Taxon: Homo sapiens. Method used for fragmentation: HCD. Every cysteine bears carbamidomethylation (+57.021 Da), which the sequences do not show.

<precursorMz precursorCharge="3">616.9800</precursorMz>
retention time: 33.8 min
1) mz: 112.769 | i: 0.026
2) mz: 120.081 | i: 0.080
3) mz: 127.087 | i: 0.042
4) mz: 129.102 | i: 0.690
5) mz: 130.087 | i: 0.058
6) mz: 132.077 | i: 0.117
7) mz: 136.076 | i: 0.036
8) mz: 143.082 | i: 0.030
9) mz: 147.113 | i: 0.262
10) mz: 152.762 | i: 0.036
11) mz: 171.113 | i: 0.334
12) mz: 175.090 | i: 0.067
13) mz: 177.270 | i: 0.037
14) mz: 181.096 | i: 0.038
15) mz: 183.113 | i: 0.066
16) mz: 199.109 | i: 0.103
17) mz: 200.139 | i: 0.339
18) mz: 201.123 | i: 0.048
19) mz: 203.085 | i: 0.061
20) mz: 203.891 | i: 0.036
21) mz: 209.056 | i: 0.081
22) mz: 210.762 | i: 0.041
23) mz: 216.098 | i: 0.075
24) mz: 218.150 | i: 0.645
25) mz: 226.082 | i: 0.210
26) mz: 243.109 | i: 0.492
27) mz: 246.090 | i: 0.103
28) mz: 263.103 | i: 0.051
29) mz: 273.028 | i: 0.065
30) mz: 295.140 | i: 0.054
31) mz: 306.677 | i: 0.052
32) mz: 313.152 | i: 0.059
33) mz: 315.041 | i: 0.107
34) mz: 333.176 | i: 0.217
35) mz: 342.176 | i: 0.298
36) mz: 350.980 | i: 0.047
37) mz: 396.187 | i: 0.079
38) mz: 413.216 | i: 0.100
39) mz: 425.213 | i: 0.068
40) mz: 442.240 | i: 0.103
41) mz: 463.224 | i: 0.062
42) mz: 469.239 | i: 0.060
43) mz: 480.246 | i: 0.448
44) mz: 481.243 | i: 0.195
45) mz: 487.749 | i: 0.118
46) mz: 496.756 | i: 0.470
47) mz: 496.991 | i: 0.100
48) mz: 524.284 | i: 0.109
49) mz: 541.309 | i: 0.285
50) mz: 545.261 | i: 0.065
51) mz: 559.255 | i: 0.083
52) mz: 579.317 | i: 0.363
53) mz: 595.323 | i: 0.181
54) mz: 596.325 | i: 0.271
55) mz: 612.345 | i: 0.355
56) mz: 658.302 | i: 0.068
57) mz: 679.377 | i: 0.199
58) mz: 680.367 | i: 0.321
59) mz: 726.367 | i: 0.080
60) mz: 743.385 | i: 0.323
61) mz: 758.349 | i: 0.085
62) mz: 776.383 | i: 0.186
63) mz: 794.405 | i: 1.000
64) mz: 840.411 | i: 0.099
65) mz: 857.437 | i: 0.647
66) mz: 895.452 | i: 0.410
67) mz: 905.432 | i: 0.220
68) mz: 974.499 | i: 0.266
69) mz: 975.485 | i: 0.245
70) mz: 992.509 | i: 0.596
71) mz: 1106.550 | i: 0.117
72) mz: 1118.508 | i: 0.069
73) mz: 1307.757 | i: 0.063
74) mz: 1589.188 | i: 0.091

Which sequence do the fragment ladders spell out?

The precursor at m/z 616.9800 with charge 3+ has a neutral mass of 1847.918 Da.

From the C-terminus, the y series, with water plus one proton (19.018) as its origin:
y1 147.113: +128.095 = K
y2 218.150: +71.037 = A
y3 333.176: +115.026 = D
y4 480.246: +147.070 = F
y5 579.317: +99.071 = V
y6 680.367: +101.050 = T
y7 794.405: +114.038 = N
y8 895.452: +101.047 = T
y9 992.509: +97.057 = P
y10 1106.550: +114.041 = N
Going from the last y ion to the whole peptide (MH+): 742.38 = residues not identified by this step

b ladder as read from the N-terminus, with a proton (1.007) as the base:
b2 200.139: +199.132 = a gap that fits A + K (order open)
b4 442.240: +242.101 = a gap that fits N + Q (order open)
b5 541.309: +99.069 = V
b6 612.345: +71.036 = A
b7 743.385: +131.040 = M
b8 857.437: +114.052 = N

Result: (199.132 Da)(242.101 Da)VAMNPTNTVFDAK, incomplete where a mass is shown.

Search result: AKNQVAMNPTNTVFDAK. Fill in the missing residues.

Gap 199.132 -> AK (199.132)
Gap 242.101 -> NQ (242.102)
Peptide mass: 1847.920 Da (calculated).

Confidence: 0.99
Marked peaks: 120.081: imm(F), 129.102: y1-H2O, 130.087: y1-NH3, 147.113: y1, 171.113: internal VA, 175.090: internal AM-CO, 181.096: internal PT-H2O, 183.113: b2-NH3, 199.109: internal PT, 200.139: b2, 201.123: y2-NH3, 203.085: internal AM, 216.098: internal TN, 218.150: y2, 243.109: internal NQ, 246.090: internal MN, 263.103: internal FD, 295.140: internal NPT-H2O, 306.677: b6(2+), 313.152: internal NPT, 333.176: y3, 342.176: internal NQV, 413.216: internal NQVA, 425.213: b4-NH3, 442.240: b4, 463.224: y4-NH3, 480.246: y4, 487.749: y9-H2O(2+), 496.756: y9(2+), 524.284: b5-NH3, 541.309: b5, 545.261: y10-NH3(2+), 579.317: y5, 595.323: b6-NH3, 612.345: b6, 680.367: y6, 726.367: b7-NH3, 743.385: b7, 794.405: y7, 840.411: b8-NH3, 857.437: b8, 895.452: y8, 974.499: y9-H2O, 975.485: y9-NH3, 992.509: y9, 1106.550: y10